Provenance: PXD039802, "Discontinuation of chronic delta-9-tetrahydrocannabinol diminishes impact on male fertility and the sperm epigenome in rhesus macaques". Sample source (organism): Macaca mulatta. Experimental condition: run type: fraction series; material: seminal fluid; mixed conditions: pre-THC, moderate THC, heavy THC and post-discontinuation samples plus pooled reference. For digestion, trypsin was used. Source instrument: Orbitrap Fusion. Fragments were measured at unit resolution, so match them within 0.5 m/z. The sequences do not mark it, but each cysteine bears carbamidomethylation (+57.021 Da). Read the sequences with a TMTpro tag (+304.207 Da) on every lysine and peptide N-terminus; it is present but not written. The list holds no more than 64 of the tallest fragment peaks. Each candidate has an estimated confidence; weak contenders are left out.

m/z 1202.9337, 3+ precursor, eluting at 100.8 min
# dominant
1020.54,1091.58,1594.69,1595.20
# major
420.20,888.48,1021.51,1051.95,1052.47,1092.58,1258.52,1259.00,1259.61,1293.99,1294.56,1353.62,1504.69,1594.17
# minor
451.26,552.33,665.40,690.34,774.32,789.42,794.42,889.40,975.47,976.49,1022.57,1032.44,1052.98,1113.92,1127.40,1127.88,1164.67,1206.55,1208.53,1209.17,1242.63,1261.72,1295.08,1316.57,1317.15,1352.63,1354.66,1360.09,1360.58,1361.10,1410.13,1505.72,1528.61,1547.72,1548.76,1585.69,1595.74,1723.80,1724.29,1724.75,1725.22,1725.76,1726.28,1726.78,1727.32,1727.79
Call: N(deam)GVNVVSGPIFDYNYDGHFDAPEEITK, 0.85; or NGVN(deam)VVSGPIFDYNYDGHFDAPEEITK, 0.10
These differ only in where the modification sits.
PTMs: deamidation on N1
Formula: C151[13C]14H242N34[15N]4O52
Mass error: -0.5 ppm
Bonds covered: 17 of 26
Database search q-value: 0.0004
Measured neutral mass: 3605.779 Da
Identified fragments for the first candidate: 451.26: y1 | 552.33: y2 | 665.40: y3 | 794.42: y4 | 1020.54: y6 | 1091.58: y7 | 1206.55: y8 | 1353.62: y9 | 1547.72: y11 | 774.32: y11 2+ | 1051.95: y15 2+ | 1316.57: y20 2+ | 1360.58: y21 2+ | 1410.13: y22 2+ | 1594.69: y26 2+ | 420.20: b1 | 690.34: b4 | 789.42: b5 | 888.48: b6 | 975.47: b7 | 1032.44: b8 | 1242.63: b10 | 1504.69: b12 | 1127.88: b18 2+ | 1259.00: b20 2+ | 1294.56: b21 2+ | 1528.61: b25 2+ | 889.40: b6 isotope | 976.49: b7 isotope | 1021.51: y6 isotope | 1092.58: y7 isotope | 1354.66: y9 isotope | 1505.72: b12 isotope | 1548.76: y11 isotope